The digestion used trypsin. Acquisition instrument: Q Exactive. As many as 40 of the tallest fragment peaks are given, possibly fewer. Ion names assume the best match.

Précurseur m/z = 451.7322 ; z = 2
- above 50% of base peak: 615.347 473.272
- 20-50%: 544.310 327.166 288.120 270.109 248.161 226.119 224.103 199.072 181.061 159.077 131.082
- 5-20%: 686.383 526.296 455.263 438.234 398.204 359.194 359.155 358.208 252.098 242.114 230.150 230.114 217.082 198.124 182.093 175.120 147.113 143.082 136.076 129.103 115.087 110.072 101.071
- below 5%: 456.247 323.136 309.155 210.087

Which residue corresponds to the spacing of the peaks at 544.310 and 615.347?
Gap of 71.037 observed, consistent with residue mass 71.037 for alanine (A).

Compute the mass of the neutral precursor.
With 1.00728 as the proton mass, (m/z − 1.00728) × 2 = 901.450 Da.

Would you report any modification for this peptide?
Yes. Mods: acetylation on the N-terminus.

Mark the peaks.
y1: 147.113
y2: 248.161
y4: 473.272
y5: 544.310
y6: 615.347
y7: 686.383
b2: 217.082
b3: 288.120
b4: 359.155
y1-18: 129.103
y2-18: 230.150
y3-18: 358.208
y3-17: 359.194
y4-18: 455.263
y4-17: 456.247
y5-18: 526.296
b2-18: 199.072
b3-18: 270.109
int AA-28: 115.087
int SA-28: 131.082
int AA: 143.082
int SA: 159.077
int PQ-28: 198.124
int PQ: 226.119
int QT: 230.114
int PQT-18: 309.155
int PQT: 327.166
int APQT: 398.204
imm(Q): 101.071

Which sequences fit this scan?
(ac)-SSAAAPQTK
Match confidence: high, 99%

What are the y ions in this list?
y1, y2, y4, y5, y6 and y7.